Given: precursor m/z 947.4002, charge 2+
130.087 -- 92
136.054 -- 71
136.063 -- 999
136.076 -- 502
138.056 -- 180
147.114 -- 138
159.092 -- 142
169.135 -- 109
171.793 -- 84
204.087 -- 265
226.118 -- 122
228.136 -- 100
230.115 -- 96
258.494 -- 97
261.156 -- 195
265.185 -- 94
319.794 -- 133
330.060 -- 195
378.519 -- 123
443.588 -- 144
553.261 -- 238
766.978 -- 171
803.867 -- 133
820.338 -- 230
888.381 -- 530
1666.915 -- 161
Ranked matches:
* DGTENGWFVGYDYENK (0.90)
Modified residues: none; Molecular formula: C85H112N20O30; Precursor mass error: +0.3 ppm; Intensity explained: 34%; Stretches of unproven order: D1-V9, G10-D12, Y13-E14
Peak identities: 130.09 (y1-17); 136.08 (imm(Y)); 147.11 (y1); 159.09 (imm(W)); 261.16 (y2); 553.26 (y4); 888.38 (y7)

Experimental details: The sample: organism: Bacillus sp. Protease: trypsin.